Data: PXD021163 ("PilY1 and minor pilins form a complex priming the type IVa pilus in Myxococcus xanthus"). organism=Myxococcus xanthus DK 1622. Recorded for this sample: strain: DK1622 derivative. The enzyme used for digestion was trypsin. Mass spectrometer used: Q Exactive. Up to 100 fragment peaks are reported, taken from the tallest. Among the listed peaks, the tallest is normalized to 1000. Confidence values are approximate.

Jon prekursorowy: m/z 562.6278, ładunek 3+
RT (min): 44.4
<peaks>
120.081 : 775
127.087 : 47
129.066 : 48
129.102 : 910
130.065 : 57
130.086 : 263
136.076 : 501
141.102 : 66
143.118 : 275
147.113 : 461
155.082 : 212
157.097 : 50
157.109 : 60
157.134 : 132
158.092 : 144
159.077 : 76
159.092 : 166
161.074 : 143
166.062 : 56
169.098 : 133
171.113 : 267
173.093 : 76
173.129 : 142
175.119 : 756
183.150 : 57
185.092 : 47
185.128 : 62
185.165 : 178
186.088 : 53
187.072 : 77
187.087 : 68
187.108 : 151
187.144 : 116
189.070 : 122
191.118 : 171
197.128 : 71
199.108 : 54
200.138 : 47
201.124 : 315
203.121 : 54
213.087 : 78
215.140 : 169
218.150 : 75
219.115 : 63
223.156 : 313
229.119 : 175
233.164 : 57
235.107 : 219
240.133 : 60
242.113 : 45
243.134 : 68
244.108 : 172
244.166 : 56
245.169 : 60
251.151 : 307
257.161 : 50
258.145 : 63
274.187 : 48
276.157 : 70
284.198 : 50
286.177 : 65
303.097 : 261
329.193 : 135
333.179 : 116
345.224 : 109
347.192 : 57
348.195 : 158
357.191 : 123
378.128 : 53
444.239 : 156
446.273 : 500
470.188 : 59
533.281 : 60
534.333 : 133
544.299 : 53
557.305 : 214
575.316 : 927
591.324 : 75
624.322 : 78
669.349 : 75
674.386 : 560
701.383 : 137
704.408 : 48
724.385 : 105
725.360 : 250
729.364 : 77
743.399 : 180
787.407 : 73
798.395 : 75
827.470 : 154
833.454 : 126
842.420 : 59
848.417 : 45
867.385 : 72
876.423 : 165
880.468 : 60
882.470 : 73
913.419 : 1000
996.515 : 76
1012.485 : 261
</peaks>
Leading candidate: GMVRPGAEDVVETAVR - 99%
PTMs: none | Elemental formula: C70H120N22O24S | Theoretical neutral mass: 1684.8567 Da | Intensity explained: 32% | Cleavages seen: 11 of 15 | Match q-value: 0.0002 | Protein: Uncharacterized protein (MXAN_0804, Q1DE56) | Taxon: Myxococcus xanthus | Precursor neutral mass: 1684.862 Da | Stretches of unproven order: G1-M2, V3-R4, P5-A7
Matched peaks: {"y(1)-H2O": 157.109, "y(1)-NH3": 158.092, "a(2)": 161.074, "y(1)": 175.119, "b(2)": 189.070, "y(2)-NH3": 257.161, "y(2)": 274.187, "y(3)": 345.224, "b(4)": 444.239, "y(4)": 446.273, "internal PGAED": 470.188, "y(5)-H2O": 557.305, "y(5)": 575.316, "b(7)": 669.349, "y(6)": 674.386, "b(8)": 798.395, "b(9)": 913.419, "b(10)": 1012.485}